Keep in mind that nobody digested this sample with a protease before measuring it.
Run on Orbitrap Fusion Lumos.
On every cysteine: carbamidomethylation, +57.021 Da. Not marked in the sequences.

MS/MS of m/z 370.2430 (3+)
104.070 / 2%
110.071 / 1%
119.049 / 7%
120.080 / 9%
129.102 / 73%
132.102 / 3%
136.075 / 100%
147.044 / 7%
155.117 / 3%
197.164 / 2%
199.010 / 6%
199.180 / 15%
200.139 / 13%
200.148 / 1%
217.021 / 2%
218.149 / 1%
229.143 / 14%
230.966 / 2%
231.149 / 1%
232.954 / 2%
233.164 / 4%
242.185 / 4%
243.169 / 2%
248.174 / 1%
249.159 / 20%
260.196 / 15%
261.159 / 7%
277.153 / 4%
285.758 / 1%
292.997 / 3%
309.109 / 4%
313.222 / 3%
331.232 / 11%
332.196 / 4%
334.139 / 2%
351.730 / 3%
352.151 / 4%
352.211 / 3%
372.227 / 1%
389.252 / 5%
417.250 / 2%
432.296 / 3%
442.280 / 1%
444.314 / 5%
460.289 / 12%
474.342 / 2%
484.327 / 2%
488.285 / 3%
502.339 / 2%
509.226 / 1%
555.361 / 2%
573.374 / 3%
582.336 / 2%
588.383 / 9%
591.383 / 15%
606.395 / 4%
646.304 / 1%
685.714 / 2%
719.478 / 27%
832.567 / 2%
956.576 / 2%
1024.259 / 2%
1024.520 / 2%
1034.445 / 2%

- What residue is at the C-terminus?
  Leucine or isoleucine, i.e. L/I.

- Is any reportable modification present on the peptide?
  No, there is none to report.

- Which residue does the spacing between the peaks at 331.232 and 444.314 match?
  The gap is 113.082, which matches leucine or isoleucine (L/I), residue mass 113.084.

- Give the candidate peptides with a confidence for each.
  YLIKFLAKL (prob. 99%)

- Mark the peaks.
  136.075: Y immonium | 719.478: y6 | 249.159: a2 | 260.196: y2 | 591.383: y5 | 200.139: AK internal | 460.289: KFLA internal | 331.232: y3 | 120.080: F immonium | 261.159: FL internal | 389.252: IKF internal | 444.314: y4 | 242.185: y2-H2O | 332.196: FLA internal | 233.164: FL-CO internal | 277.153: b2 | 351.730: y6-NH3^2 | 132.102: y1 | 313.222: y3-H2O | 243.169: y2-NH3 | 832.567: y7 | 502.339: LIKF internal | 372.227: b3-H2O